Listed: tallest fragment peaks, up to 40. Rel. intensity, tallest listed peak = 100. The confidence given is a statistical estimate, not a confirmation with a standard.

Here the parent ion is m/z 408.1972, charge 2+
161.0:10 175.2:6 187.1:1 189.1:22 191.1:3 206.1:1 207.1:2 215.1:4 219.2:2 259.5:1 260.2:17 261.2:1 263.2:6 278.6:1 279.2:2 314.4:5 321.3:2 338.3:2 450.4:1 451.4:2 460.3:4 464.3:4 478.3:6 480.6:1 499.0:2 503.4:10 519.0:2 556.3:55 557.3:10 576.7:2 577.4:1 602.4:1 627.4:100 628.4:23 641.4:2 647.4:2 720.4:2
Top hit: GMAFAYR
Assignment confidence: confident
Formula: C37H54N10O9S
Cleavages seen: 4 of 6
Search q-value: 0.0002
From protein: Large ribosomal subunit protein bL20 (rplT, Q6MMK3)
Species: Bdellovibrio bacteriovorus
Order taken from the database: G1-M2, F4-A5
Fragment matches: 627.4 y5, 556.3 y4, 628.4 y5 13C, 189.1 b2, 260.2 b3, 161.0 a2, 557.3 y4 13C, 478.3 b5, 175.2 y1, 314.4 y5++, 460.3 b5-H2O, 321.3 y2-NH3, 641.4 b6

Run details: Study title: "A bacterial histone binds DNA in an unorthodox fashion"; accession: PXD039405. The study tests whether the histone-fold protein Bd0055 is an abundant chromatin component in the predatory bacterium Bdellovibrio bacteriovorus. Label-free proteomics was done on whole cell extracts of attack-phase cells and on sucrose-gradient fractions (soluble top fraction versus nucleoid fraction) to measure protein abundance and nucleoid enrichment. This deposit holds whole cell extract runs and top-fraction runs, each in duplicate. Sample conditions: organism: Bdellovibrio bacteriovorus; material: cells; extract: sucrose gradient top fraction (soluble cytosolic proteins); method: LTQ Orbitrap Velos, CID, 120 min stepped gradient. Digestion was done with trypsin. Fragmentation type: CID. Fragment tolerance: 0.5 m/z.